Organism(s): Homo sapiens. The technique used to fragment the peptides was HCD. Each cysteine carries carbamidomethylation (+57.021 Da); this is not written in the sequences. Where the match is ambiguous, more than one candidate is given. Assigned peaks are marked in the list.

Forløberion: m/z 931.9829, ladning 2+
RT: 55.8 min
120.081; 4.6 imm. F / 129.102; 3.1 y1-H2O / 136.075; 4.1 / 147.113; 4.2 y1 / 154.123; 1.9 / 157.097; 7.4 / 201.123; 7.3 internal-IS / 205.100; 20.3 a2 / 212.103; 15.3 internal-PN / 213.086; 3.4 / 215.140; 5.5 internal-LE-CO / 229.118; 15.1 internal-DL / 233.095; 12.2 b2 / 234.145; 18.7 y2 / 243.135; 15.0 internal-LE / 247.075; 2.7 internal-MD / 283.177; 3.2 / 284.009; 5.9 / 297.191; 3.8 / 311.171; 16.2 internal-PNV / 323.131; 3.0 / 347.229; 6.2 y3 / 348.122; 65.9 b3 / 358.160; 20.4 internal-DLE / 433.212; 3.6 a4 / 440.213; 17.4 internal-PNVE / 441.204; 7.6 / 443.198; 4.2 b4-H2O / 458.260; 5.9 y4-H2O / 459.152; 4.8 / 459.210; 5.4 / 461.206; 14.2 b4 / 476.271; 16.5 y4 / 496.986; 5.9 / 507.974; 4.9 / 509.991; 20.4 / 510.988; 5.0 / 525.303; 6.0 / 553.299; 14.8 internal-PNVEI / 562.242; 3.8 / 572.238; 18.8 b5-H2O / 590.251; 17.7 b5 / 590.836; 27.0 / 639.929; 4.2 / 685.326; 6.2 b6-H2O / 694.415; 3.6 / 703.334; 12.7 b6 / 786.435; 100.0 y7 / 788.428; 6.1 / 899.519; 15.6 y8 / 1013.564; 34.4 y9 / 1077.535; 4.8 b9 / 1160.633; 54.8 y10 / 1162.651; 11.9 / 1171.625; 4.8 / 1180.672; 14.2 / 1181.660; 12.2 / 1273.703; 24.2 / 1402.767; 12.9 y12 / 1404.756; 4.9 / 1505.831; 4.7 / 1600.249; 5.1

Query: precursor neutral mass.
1861.951 Da. Working: subtract the proton mass 1.00728 from the m/z, then multiply by 2.

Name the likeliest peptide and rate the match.
- TMDLEIFNLPNVEISK (confident)